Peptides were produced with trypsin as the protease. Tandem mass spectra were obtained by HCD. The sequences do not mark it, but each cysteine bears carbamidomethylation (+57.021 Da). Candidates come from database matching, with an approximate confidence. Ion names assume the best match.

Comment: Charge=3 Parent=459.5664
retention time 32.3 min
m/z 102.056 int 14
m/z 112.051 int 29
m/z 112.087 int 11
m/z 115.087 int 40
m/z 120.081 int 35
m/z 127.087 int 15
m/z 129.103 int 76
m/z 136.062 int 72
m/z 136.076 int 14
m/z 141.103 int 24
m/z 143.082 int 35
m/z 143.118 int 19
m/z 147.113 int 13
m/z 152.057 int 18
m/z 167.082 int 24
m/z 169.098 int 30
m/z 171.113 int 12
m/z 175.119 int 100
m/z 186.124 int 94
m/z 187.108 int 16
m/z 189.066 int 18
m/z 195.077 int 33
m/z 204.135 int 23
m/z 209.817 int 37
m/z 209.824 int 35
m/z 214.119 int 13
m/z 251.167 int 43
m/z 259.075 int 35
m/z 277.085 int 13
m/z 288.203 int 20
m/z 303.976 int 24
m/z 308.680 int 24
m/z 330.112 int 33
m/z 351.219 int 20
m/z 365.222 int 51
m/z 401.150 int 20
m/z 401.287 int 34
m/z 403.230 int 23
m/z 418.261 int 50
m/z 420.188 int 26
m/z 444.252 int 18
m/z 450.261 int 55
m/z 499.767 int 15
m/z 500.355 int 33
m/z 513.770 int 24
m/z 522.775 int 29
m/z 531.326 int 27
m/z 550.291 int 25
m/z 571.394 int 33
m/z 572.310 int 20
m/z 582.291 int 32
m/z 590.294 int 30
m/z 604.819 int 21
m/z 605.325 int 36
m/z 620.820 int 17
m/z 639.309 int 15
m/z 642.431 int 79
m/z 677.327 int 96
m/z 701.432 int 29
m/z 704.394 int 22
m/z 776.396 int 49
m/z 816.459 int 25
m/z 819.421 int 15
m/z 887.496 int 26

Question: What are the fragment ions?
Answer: 175.12 = y1 +R | 403.23 = y3 +LD | 531.33 = y4 +K | 701.43 = y6 +GI | 351.22 = y6^2 | 816.46 = y7 +D | 887.50 = y8 +A | 444.25 = y8^2 | 582.29 = y10^2 +M(+15.99)E | 214.12 = b2 +NV | 499.77 = y9-H2O^2 | 550.29 = y10-CH4SO^2 | 186.12 = a2 | 102.06 = immonium E | 112.09 = immonium R-NH3

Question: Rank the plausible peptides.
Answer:
1. NVM(+15.99)EADGIKLDR | 99%